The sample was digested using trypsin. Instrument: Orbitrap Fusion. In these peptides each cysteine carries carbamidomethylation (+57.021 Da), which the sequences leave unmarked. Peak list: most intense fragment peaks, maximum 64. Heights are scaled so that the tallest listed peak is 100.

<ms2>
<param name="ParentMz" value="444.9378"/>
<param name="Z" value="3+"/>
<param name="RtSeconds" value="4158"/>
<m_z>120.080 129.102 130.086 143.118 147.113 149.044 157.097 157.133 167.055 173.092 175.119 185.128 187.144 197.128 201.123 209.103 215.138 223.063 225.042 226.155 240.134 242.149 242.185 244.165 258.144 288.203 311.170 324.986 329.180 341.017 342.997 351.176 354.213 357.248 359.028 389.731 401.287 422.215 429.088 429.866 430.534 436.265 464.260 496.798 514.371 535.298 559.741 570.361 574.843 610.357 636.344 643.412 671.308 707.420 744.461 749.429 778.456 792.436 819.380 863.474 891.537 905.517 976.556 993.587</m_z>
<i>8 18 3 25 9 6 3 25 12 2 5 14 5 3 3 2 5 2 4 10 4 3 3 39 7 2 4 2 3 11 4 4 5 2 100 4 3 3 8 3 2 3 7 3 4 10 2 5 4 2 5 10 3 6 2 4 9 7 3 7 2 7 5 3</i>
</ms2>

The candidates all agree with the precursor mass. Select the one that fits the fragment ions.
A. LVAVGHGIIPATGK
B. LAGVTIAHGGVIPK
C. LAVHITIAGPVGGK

Answer: B, LAGVTIAHGGVIPK.

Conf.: very high
Labelled peaks:
y1-18 129.10
y1-17 130.09
y1 147.11
a2 157.13
b2 185.13
y2-18 226.16
int GVT-18 240.13
b3 242.15
y2 244.17
int GVT 258.14
int AGVT 329.18
int HGGV 351.18
y7^2 354.21
y3 357.25
y8^2 389.73
y10^2 496.80
y6 570.36
y12^2 574.84
y13^2 610.36
y7 707.42
y8 778.46
y9 891.54
b11 976.56